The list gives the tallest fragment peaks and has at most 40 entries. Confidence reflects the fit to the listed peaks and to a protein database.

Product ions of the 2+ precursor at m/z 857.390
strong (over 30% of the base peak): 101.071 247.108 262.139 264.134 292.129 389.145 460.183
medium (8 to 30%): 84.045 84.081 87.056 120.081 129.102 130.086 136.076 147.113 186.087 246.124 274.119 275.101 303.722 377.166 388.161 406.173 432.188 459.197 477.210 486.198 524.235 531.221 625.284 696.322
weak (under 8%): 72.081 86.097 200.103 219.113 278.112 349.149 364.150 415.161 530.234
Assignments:
mz,ion
72.081,Imm-V
84.045,Imm-E-H2O
84.081,Imm-K-NH3
87.056,Imm-N
101.071,a1
120.081,Imm-F
129.102,y1-H2O
130.086,y1-NH3
136.076,Imm-Y
147.113,y1
186.087,internal NA
200.103,internal AQ
262.139,y2
264.134,a2
274.119,b2-H2O
275.101,b2-NH3
278.112,internal YN
292.129,b2
349.149,internal YNA
364.150,internal TFD
377.166,y3
388.161,b3-H2O
389.145,b3-NH3
406.173,b3
459.197,b4-H2O
460.183,b4-NH3
477.210,b4
524.235,y4
530.234,b5-H2O
531.221,b5-NH3
625.284,y5
696.322,y6
Sequences that fit:
* QYNAAQNVEATFDDK: 99%
Modified residues: none | Formula: C73H108N20O28 | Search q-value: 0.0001 | Protein's organism: Fructobacillus tropaeoli | Measured neutral mass: 1712.765 Da

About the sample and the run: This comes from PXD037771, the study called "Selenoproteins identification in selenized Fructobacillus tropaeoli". The sample analysed here came from Fructobacillus tropaeoli. Sample details: strain: CRL 2034; material: cell-free extract; medium: MRSf; time: 24 h growth; extract: size-exclusion chromatography selenium peak fraction, trypsin digest. Proteins were digested with trypsin. Acquired on Q Exactive HF with HCD.